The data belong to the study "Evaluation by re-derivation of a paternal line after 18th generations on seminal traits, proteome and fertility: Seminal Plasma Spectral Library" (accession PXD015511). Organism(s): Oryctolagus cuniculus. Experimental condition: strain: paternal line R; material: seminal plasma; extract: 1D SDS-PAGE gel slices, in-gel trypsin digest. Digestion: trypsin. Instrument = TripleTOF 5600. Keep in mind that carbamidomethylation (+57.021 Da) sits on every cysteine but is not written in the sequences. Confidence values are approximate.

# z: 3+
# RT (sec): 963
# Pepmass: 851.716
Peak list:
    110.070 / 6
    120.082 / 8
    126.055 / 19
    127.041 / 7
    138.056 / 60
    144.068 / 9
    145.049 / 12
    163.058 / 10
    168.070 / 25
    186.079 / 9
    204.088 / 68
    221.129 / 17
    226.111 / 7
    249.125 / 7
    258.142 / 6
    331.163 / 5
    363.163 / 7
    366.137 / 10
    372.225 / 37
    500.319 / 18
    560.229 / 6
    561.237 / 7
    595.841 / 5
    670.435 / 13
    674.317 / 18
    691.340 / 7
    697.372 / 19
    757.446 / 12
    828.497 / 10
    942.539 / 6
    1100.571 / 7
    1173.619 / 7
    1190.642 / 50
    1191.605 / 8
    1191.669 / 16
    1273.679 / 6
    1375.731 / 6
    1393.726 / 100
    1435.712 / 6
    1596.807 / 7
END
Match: TFNASGIKPQK with an N-glycan of about 1362 Da, composition not settled, 0.90
Ion assignments:
* 120.082 = immonium F
* 138.056 = oxonium HexNAc fragment
* 186.079 = oxonium HexNAc-H2O
* 204.088 = oxonium HexNAc
* 221.129 = a2
* 249.125 = b2
* 258.142 = y2-17
* 363.163 = b3
* 366.137 = oxonium HexHexNAc
* 372.225 = y3
* 500.319 = y4
* 561.237 = b6-17
* 595.841 = Y0(2+)
* 670.435 = y6
* 674.317 = b7-17
* 691.340 = b7
* 697.372 = Y1(2+)
* 757.446 = y7
* 828.497 = y8
* 942.539 = y9
* 1190.642 = Y0
* 1393.726 = Y1
* 1596.807 = Y2